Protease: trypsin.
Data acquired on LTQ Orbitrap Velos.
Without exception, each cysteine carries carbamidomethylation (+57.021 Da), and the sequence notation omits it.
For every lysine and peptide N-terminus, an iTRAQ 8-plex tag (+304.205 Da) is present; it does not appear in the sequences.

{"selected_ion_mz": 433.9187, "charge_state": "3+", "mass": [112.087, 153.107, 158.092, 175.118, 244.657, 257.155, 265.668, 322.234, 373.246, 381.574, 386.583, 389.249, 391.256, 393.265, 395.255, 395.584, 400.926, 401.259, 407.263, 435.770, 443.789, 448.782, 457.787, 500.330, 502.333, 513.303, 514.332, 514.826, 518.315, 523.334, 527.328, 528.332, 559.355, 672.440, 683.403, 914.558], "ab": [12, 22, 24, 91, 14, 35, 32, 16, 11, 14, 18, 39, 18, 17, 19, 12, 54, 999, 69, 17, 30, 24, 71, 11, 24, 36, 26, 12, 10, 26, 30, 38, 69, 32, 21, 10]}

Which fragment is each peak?
m/z 175.118: y1 +R
m/z 389.249: y3 +TL
m/z 502.333: y4 +L
m/z 559.355: y5 +G
m/z 672.440: y6 +L
m/z 158.092: y1-NH3
m/z 265.668: b2-H3PO4++
m/z 407.263: b5-H3PO4++
m/z 457.787: b6-H3PO4++
m/z 514.332: b7-H3PO4++
m/z 401.259: precursor-H3PO4+++
m/z 112.087: imm R-NH3

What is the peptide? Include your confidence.
S[+79.9663]RLGLTLR
Reliability: 0.99

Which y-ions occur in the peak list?
y1, y3, y4, y5 and y6.

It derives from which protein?
NAD-dependent epimerase/dehydratase domain-containing protein (PTTT1_LOCUS7589, A0A8J9X3M8), residues 80 to 87.